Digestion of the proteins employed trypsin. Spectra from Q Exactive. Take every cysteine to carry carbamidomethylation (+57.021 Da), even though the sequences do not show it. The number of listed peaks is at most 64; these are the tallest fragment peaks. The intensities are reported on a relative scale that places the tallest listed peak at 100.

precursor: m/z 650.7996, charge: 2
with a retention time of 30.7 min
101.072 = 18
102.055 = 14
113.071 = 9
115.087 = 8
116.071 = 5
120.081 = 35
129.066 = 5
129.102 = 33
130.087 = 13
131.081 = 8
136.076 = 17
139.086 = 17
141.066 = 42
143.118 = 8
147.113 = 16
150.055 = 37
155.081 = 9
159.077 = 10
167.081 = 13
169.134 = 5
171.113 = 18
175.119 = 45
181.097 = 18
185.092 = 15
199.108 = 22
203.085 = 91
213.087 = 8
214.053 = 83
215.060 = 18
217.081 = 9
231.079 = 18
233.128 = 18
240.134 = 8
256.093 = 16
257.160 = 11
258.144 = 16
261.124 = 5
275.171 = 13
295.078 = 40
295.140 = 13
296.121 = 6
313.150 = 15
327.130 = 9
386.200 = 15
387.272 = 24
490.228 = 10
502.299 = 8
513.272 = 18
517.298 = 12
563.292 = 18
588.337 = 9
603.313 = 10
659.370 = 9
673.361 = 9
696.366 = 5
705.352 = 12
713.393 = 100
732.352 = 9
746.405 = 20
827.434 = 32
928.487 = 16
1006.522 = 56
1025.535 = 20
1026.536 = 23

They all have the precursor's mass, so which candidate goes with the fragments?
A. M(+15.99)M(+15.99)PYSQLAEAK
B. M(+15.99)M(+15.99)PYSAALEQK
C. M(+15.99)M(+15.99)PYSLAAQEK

Option B. Match counts for b and y ions: 5 for A, 8 for B and 5 for C.

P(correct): 99%
Identified fragments: 147.113: y1, 275.171: y2, 517.298: y4, 588.337: y5, 659.370: y6, 746.405: y7, 1006.522: y9, 295.078: b2, 129.102: y1-H2O, 130.087: y1-NH3, 257.160: y2-H2O, 258.144: y2-NH3, 386.200: y3-H2O, 231.079: b2-CH4SO, 101.072: Imm-Q, 102.055: Imm-E, 136.076: Imm-Y